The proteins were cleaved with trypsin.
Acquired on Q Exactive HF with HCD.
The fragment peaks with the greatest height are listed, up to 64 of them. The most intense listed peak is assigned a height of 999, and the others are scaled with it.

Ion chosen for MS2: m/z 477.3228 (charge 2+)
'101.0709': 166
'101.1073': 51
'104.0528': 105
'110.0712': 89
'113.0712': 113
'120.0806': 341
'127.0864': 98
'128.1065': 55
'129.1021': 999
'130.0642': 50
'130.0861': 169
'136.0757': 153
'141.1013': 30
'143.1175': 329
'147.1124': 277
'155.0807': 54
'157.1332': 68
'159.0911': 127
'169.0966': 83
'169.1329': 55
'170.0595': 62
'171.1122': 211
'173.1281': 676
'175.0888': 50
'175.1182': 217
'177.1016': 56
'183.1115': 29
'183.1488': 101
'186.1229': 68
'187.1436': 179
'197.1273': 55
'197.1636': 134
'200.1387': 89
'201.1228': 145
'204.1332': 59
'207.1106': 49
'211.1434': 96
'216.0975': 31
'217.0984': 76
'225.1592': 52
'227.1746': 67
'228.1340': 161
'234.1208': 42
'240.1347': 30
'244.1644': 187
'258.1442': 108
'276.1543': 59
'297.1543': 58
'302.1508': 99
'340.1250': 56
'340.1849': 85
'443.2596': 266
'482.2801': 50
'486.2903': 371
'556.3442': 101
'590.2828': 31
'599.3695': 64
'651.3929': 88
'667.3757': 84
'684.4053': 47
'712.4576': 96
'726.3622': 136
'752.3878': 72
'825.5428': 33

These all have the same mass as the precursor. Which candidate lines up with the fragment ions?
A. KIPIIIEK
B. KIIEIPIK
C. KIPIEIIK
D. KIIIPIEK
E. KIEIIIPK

Candidate D: KIIIPIEK.

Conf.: 99%
Fragment matches:
a1	101.1073
y1-H2O	129.1021
y1-NH3	130.0861
y1	147.1124
b2-NH3	225.1592
y2-H2O	258.1442
y2	276.1543
y4	486.2903
y5	599.3695
y6	712.4576
y7	825.5428